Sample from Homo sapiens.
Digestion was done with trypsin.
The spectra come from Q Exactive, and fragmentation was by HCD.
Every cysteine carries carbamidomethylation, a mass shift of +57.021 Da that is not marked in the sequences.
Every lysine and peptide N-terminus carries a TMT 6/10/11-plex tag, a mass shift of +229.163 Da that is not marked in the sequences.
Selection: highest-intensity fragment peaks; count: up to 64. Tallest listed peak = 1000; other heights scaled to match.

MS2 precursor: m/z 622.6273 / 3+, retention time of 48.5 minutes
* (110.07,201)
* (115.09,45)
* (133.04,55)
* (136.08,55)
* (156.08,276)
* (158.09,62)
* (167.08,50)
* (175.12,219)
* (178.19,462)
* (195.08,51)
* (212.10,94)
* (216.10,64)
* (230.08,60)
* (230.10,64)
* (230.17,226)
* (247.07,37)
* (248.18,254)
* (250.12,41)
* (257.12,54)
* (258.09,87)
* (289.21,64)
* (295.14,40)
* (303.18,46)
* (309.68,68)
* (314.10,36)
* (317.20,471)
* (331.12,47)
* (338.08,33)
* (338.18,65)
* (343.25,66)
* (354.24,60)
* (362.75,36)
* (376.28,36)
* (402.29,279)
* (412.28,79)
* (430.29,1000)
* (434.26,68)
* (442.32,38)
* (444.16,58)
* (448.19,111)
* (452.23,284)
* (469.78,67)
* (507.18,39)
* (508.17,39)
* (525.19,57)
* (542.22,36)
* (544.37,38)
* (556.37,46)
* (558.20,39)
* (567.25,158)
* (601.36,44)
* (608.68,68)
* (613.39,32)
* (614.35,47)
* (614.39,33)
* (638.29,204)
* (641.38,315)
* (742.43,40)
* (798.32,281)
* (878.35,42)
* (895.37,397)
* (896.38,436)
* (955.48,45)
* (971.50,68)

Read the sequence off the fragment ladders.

The 3+ precursor at m/z 622.6273 corresponds to a neutral mass of 1864.860 Da.

The y series is read from the C-terminus and starts from water plus a proton (19.018):
y1 175.12: +156.10 = R
y2 338.18: +163.06 = Y
y3 452.23: +114.05 = N
y4 567.25: +115.02 = D
y5 638.29: +71.04 = A
y6 798.32: +160.03 = C(+57.02)
y7 895.37: +97.05 = P
Subtracting the last y ion from MH+: 970.50 = an open gap

With a proton (1.007) as the starting point, the b ladder from the N-terminus reads:
b1 317.20: +316.19 = S with the terminal +229.16
b2 430.29: +113.09 = L/I
b4 641.38: +211.09 = a gap that could be N + P
b5 742.43: +101.05 = T
b7 971.50: +229.07 = a gap that could be D + N

Result: SL<gap 211.09>T<gap 229.07>PCADNYR, incomplete where a mass is shown. L is written for L/I.

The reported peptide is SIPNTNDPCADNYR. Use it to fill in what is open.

The gap of 211.09 is PN, calculated 211.096.
The gap of 229.07 is ND, calculated 229.070.
Its calculated mass is 1864.858 Da, and the precursor gives 1864.860.

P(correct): 0.99
Peak identities: immonium C(cam) (133.04); immonium Y (136.08); y1-NH3 (158.09); y1 (175.12); int PN (212.10); int NT (216.10); int ND (230.08); int PC-CO (230.10); whole tag (230.17); int PC (258.09); a1 (289.21); b1 (317.20); int TND (331.12); y2 (338.18); a2 (402.29); b2-H2O (412.28); b2 (430.29); int DPCA (444.16); y7++ (448.19); y3 (452.23); int PNTND (542.22); int PCADN (558.20); y4 (567.25); a4 (613.39); y5 (638.29); b4 (641.38); b5 (742.43); y6 (798.32); y7-NH3 (878.35); y7 (895.37); y7 iso1 (896.38); b7 (971.50)